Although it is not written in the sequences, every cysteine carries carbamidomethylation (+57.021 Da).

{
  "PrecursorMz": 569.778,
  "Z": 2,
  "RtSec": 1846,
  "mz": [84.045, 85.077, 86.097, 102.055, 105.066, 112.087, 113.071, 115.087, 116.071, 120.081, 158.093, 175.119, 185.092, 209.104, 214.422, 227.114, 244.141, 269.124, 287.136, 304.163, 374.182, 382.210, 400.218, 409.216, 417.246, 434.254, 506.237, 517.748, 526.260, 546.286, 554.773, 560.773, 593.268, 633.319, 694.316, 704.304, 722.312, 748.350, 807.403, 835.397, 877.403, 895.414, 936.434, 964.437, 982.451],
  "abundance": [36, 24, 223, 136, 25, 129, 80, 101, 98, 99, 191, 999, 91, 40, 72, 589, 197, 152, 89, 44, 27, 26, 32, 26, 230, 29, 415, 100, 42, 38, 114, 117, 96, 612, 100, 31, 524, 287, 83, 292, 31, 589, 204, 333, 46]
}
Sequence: SRFDSELER
Match probability: 0.99
Modified residues: none | Explained intensity: 86% | Source protein: SHSP domain-containing protein (DPMN_013538, A0A9D4S2L9) | Residues: 44-52 | Organism: Dreissena polymorpha | Precursor neutral mass: 1137.541 Da | Order taken from the database: none
Assigned peaks: {"imm(E-H2O)": 84.045, "imm(L/I)": 86.097, "imm(E)": 102.055, "imm(R-NH3)": 112.087, "imm(F)": 120.081, "y1-NH3+": 158.093, "y1+": 175.119, "b2-NH3+": 227.114, "b2+": 244.141, "y2-NH3+": 287.136, "y2+": 304.163, "b3-NH3+": 374.182, "y3-NH3+": 400.218, "y3+": 417.246, "b4+": 506.237, "y8-NH3++": 517.748, "y8++": 526.260, "y4+": 546.286, "p-H2O++": 560.773, "b5+": 593.268, "y5+": 633.319, "a6+": 694.316, "b6-H2O+": 704.304, "b6+": 722.312, "y6+": 748.350, "a7+": 807.403, "b7+": 835.397, "y7-H2O+": 877.403, "y7+": 895.414, "b8+": 964.437}

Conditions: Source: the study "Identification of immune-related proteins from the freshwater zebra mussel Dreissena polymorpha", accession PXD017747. Sample source (organism): Dreissena polymorpha. Proteolysis was carried out with trypsin. Mass spectrometer: Q Exactive HF.